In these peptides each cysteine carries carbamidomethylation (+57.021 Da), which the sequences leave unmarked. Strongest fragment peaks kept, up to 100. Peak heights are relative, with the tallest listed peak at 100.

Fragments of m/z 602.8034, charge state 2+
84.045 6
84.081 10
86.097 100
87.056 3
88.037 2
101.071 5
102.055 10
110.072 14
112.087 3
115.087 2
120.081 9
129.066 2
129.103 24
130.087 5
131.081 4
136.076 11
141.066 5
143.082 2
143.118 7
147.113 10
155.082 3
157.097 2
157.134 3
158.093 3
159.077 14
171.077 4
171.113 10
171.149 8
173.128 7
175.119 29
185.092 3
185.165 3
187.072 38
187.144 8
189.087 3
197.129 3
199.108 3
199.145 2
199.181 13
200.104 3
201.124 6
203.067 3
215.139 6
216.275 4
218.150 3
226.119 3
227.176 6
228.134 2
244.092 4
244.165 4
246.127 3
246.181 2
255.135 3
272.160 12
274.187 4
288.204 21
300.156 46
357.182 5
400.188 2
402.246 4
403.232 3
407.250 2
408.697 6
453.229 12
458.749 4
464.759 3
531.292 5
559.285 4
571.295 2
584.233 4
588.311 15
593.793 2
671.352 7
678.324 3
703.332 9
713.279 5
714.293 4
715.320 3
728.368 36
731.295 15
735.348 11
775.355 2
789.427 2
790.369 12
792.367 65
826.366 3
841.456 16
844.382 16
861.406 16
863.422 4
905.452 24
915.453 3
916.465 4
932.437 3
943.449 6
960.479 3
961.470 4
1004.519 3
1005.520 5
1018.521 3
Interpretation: GEILGGM[+15.9949]EQVR (confidence 99%)
Modifications: oxidation on M7
Theoretical neutral mass: 1203.5918 Da
Explained intensity: 55%
Bonds covered: 9 of 10
Precursor neutral mass: 1203.592 Da
Order not shown by the fragments: G1-E2
What each peak is: immonium E-H2O at 84.045 | immonium L/I at 86.097 | immonium Q at 101.071 | immonium E at 102.055 | immonium R-NH3 at 112.087 | int LG-CO at 143.118 | y1-NH3 at 158.093 | a2 at 159.077 | int LG at 171.113 | y1 at 175.119 | b2 at 187.072 | int IL-CO at 199.181 | int IL at 227.176 | int QV at 228.134 | a3 at 272.160 | y2 at 274.187 | b3 at 300.156 | y3 at 402.246 | y8++ at 453.229 | y4 at 531.292 | prec-H2O++ at 593.793 | y6-CH4SO at 671.352 | y5 at 678.324 | y7-CH4SO at 728.368 | y6 at 735.348 | y7 at 792.367 | y8-CH4SO at 841.456 | y8 at 905.452
Further peaks fit a co-eluting peptide: ESDRNELVASDGQDLR [z=3] - y2 at 288.204 | y3 at 403.232 | y5 at 588.311 | y6 at 703.332 | b6 at 731.295 | y7 at 790.369 | b7 at 844.382 | y8 at 861.406 | b8 at 943.449 | y9 at 960.479

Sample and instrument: Digestion: trypsin. How were the spectra acquired? On Q Exactive HF-X, using HCD.